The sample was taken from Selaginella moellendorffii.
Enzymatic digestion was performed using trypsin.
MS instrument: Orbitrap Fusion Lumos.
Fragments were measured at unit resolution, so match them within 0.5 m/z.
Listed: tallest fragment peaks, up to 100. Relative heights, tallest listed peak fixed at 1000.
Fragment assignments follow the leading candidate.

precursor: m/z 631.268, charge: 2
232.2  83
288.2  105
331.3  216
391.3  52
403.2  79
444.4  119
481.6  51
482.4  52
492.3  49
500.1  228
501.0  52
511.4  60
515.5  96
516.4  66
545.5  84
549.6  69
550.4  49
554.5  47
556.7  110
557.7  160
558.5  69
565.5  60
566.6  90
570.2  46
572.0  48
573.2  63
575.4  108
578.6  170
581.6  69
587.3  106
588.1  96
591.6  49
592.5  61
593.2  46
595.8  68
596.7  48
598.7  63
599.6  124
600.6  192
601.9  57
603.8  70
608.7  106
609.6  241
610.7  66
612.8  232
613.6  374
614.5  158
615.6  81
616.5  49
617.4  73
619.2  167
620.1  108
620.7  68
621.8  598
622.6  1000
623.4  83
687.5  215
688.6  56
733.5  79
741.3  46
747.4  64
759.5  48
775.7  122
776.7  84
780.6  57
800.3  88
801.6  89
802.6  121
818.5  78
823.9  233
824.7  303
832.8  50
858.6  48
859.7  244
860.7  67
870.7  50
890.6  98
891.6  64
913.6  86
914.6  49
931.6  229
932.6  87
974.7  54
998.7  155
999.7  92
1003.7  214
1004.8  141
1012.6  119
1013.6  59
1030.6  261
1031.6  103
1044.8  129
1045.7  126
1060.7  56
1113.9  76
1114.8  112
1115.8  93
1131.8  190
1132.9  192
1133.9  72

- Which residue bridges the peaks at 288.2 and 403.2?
  For a gap of 115.0, the match is aspartate (D), with residue mass 115.0.

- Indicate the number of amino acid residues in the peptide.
  Peptide length = 13 residues.

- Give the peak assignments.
  622.6 prec-18^2; 613.6 y6-17; 1030.6 b11; 859.7 y9; 931.6 b10; 331.3 y3; 687.5 y7; 614.5 y6-17 13C; 802.6 y8; 444.4 y4; 1012.6 b11-18; 575.4 b6; 288.2 b3; 1031.6 b11 13C; 515.5 y5; 932.6 b10 13C; 913.6 b10-18; 545.5 y11^2; 232.2 y2; 403.2 b4; 818.5 b9; 860.7 y9 13C; 747.4 b8; 1013.6 b11-18 13C; 688.6 y7 13C; 974.7 y10; 914.6 b10-18 13C

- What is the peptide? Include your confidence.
  GDDDGDGDAIVGR
P(correct): 99%

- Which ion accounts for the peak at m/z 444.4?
  Ion: y4. m/z: 444.4. Corresponds to the last 4 residues (IVGR), charge 1+.

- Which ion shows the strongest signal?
  The ion prec-18^2 gives the peak at m/z 622.6; it corresponds to the whole peptide after loss of water.

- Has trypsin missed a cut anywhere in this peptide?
  Count: 0.

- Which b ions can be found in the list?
  b3, b4, b6, b8, b9, b10 and b11.